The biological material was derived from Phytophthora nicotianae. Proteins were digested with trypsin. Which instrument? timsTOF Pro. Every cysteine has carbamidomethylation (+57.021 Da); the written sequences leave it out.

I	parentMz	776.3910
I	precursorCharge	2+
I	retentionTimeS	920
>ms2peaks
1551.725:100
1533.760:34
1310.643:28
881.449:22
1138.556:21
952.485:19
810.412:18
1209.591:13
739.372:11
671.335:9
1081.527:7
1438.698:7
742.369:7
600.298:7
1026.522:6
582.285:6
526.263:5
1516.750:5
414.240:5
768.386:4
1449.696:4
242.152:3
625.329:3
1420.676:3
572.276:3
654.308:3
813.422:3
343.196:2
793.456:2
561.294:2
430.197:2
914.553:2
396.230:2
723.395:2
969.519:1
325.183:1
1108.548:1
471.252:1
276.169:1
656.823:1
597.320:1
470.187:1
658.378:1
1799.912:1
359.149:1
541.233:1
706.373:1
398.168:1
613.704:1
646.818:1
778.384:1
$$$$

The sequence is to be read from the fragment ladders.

For precursor m/z 776.3910 and charge 2+: neutral mass 1550.767 Da.

y series | from C-terminus | start H2O + H+ (19.018):
y2 276.169: +257.151 = a gap that could be E + K, or R + T
y4 526.263: +250.094 = a gap that could be S + Y
y5 625.329: +99.066 = V
y6 739.372: +114.043 = N
y7 810.412: +71.040 = A
y8 881.449: +71.037 = A
y9 952.485: +71.036 = A
y10 1081.527: +129.042 = E
y11 1138.556: +57.029 = G
y12 1209.591: +71.035 = A
y13 1310.643: +101.052 = T
y14 1438.698: +128.055 = Q
Remaining mass between the last y ion and MH+: 113.08 = L/I

b ladder, starting at 1.007 for a proton, read from the N-terminus:
b2 242.152: +241.145 = a gap that could be L/I + Q
b3 343.196: +101.044 = T
b4 414.240: +71.044 = A
b5 471.252: +57.012 = G
b6 600.298: +129.046 = E
b7 671.335: +71.037 = A
b8 742.369: +71.034 = A
b9 813.422: +71.053 = A
b11 1026.522: +213.100 = a gap that could be N + V

These steps get as far as LQTAGEAAANV<250.094><257.151>, leaving the gaps open. Read L as L or I.

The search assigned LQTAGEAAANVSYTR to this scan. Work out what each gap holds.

Gap 250.094 -> SY (250.095)
Gap 257.151 -> TR (257.149)
Calculated mass 1550.769 Da; observed 1550.767 Da.

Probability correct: 99%
Labelled peaks: 276.169 y2; 526.263 y4; 625.329 y5; 739.372 y6; 810.412 y7; 881.449 y8; 952.485 y9; 1081.527 y10; 1138.556 y11; 1209.591 y12; 1310.643 y13; 1438.698 y14; 242.152 b2; 343.196 b3; 414.240 b4; 471.252 b5; 600.298 b6; 671.335 b7; 742.369 b8; 813.422 b9; 1026.522 b11; 646.818 y13-H2O^2; 1420.676 y14-H2O; 325.183 b3-H2O; 396.230 b4-H2O; 582.285 b6-H2O; 654.308 b7-NH3